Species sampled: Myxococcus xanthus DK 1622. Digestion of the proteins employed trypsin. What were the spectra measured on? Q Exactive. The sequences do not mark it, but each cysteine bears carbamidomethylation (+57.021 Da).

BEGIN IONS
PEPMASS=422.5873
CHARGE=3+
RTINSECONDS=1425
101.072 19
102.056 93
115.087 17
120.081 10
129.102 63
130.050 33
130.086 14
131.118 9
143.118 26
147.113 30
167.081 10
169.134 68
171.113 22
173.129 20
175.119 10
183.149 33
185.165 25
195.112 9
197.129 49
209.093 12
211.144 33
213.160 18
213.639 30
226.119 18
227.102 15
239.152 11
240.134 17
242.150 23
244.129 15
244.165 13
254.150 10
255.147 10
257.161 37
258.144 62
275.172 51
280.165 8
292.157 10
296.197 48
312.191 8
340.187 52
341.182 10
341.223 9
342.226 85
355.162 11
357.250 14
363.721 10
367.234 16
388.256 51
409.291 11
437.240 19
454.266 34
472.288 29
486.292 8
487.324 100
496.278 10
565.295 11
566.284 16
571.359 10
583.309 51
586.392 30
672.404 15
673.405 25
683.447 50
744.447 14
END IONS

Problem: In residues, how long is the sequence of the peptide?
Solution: It has 11 residues.

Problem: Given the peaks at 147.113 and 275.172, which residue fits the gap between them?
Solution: The peaks are 128.059 apart, matching glutamine (Q) with residue mass 128.059.

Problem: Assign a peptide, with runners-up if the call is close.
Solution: DKPLEPVVIQK
Assignment confidence: 0.99
Lower-ranked matches: nothing close

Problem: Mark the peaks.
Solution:
immonium Q 101.072
immonium E 102.056
y1-18 129.102
y1-17 130.086
y1 147.113
int PV-28 169.134
int PL-28 183.149
int VI-28 185.165
int PV 197.129
int PL 211.144
int VI 213.160
b2-18 226.119
b2-17 227.102
int IQ 242.150
b2 244.129
y4^2+ 244.165
y2-18 257.161
y2-17 258.144
y2 275.172
b5^2+ 292.157
int PVV 296.197
int PLE 340.187
b3 341.182
y6^2+ 342.226
y3 388.256
b4-17 437.240
b4 454.266
y4 487.324
b5-18 565.295
b5-17 566.284
b5 583.309
y5 586.392
y6 683.447

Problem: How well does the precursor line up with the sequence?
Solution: Against the calculated m/z of 422.5870, the error is +0.8 ppm.

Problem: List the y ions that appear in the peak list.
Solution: y1, y2, y3, y4, y5 and y6.